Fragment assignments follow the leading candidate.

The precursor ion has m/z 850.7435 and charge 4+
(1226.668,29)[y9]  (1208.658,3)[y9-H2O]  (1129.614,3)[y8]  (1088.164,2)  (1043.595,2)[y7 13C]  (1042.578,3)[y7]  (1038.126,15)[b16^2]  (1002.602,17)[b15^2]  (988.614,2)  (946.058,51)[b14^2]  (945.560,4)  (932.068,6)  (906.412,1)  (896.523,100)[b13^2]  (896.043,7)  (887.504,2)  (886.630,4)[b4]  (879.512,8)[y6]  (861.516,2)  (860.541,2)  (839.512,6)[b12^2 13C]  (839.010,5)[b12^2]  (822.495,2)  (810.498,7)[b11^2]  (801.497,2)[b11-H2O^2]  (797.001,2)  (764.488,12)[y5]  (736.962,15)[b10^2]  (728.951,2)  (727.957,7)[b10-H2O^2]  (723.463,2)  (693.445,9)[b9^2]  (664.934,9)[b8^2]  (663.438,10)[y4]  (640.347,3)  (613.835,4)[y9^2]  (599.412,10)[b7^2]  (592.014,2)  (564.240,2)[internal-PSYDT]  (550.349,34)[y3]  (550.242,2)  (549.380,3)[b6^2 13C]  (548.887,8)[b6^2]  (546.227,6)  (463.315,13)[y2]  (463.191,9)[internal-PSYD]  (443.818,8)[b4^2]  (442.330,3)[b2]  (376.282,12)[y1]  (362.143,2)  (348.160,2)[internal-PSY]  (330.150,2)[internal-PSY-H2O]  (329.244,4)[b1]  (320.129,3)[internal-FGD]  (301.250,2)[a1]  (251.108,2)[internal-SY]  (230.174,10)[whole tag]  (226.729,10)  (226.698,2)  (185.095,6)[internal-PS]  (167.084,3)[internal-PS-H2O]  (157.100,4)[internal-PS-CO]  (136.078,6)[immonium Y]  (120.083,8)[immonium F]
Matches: {"(tmt)-VISK(tmt)PLTMGSFGDVLAVPSYDTISSK(tmt)": "secure, 99%"}
Monoisotopic mass: 3398.8980 Da
Intensity explained: 89%
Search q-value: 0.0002
Precursor neutral mass: 3398.945 Da
Order not fixed by the main ion series: S3-K4, P5-L6

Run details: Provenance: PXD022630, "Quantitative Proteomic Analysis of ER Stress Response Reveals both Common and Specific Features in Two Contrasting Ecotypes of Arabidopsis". Derived from Arabidopsis thaliana. Whole 9-day-old seedlings treated 12 h with 5 µg/mL tunicamycin or untreated; urea lysis, TCA precipitation, trypsin digestion, TMT labelling, high-pH reverse-phase fractionation, nanoLC-MS/MS on Q Exactive Plus. Recorded for this sample: material: whole seedlings. Digestion enzyme: trypsin. Which fragmentation method? HCD.